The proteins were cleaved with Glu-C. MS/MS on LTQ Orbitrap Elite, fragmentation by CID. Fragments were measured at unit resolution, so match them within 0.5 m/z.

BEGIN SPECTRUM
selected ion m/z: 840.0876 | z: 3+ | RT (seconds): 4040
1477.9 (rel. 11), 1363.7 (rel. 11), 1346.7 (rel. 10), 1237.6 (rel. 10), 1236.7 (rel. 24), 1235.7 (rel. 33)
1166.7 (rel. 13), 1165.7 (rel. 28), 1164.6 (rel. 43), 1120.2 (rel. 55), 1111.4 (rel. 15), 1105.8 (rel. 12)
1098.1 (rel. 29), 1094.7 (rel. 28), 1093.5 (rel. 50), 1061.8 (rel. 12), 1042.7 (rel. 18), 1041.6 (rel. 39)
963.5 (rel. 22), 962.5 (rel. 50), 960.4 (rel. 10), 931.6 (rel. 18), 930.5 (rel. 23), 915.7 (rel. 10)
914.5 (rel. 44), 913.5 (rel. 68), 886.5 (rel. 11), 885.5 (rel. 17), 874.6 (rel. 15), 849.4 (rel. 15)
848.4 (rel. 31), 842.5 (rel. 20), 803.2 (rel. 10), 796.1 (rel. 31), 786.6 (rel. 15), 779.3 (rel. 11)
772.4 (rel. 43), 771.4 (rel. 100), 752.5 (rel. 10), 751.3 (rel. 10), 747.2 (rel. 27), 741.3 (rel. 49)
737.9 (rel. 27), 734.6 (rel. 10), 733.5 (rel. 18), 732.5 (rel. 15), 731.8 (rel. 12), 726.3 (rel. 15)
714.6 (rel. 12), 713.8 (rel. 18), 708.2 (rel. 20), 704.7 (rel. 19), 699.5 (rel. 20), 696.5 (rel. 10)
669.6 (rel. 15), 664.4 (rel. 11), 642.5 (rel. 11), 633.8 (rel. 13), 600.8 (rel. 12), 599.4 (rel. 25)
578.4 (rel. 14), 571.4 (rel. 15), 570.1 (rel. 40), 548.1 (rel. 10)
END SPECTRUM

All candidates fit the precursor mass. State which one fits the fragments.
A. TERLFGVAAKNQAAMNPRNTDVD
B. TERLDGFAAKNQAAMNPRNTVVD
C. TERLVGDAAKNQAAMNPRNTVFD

Chosen: C (TERLVGDAAKNQAAMNPRNTVFD).

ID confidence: 0.99
Marked peaks:
* 571.4 = a5
* 578.4 = b11++ or y5-NH3
* 599.4 = b5
* 642.5 = b12++
* 713.8 = b14++ or b20+++
* 751.3 = y6
* 771.4 = b7
* 772.4 = b7 M+1
* 779.3 = b15++
* 796.1 = b22+++
* 842.5 = b8
* 848.4 = y7
* 849.4 = y7 M+1
* 874.6 = y16++
* 885.5 = a9
* 913.5 = b9
* 914.5 = b9 M+1
* 960.4 = y18++
* 962.5 = y8
* 963.5 = y8 M+1
* 1041.6 = b10
* 1042.7 = b10 M+1
* 1093.5 = y9
* 1094.7 = y9 M+1
* 1164.6 = y10
* 1165.7 = y10 M+1
* 1235.7 = y11
* 1236.7 = y11 M+1
* 1346.7 = y12-NH3
* 1363.7 = y12
* 1477.9 = y13